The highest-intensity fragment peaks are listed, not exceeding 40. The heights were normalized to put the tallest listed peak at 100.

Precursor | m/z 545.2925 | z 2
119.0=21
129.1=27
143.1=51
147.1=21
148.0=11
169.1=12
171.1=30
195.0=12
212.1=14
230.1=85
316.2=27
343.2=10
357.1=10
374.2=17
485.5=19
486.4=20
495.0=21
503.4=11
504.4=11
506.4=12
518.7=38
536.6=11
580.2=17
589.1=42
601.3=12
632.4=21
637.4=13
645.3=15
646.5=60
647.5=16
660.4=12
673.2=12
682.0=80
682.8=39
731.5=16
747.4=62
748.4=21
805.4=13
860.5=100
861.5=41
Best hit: TQIDEEKVK (firm)
Calculated mass: 1088.5714 Da
Precursor mass error: -0.8 ppm
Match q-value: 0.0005
Source protein: Uncharacterized protein (Ccel_3122, B8I087)
Taxon: Ruminiclostridium cellulolyticum
Assignments:
119.0=21 = unknown
129.1=27 = y1-H2O+
143.1=51 = unknown
147.1=21 = y1+
148.0=11 = unknown
169.1=12 = unknown
171.1=30 = unknown
195.0=12 = unknown
212.1=14 = b2-H2O+
230.1=85 = b2+
316.2=27 = unknown
343.2=10 = b3+
357.1=10 = unknown
374.2=17 = y3+ or y6++
485.5=19 = unknown
486.4=20 = unknown
495.0=21 = y8++
503.4=11 = y4+
504.4=11 = unknown
506.4=12 = unknown
518.7=38 = unknown
536.6=11 = unknown
580.2=17 = unknown
589.1=42 = unknown
601.3=12 = unknown
632.4=21 = y5+
637.4=13 = unknown
645.3=15 = unknown
646.5=60 = unknown
647.5=16 = unknown
660.4=12 = unknown
673.2=12 = unknown
682.0=80 = unknown
682.8=39 = unknown
731.5=16 = unknown
747.4=62 = y6+
748.4=21 = y6+ M+1
805.4=13 = unknown
860.5=100 = y7+
861.5=41 = y7+ M+1

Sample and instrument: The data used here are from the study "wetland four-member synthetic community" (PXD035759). Sample details: organism: Ruminiclostridium cellulolyticum + Desulfovibrio vulgaris + Methanospirillum hungatei + Methanosaeta concilii; strain: H10 + Hildenborough + JF-1 + GP6; material: cells (quad-culture cell pellet); medium: modified VM medium with 10 g/L cellulose. Enzyme: trypsin. Note that the data were acquired on LTQ Orbitrap Elite with HCD fragmentation. The fragment scans are low resolution (about ±0.5 m/z).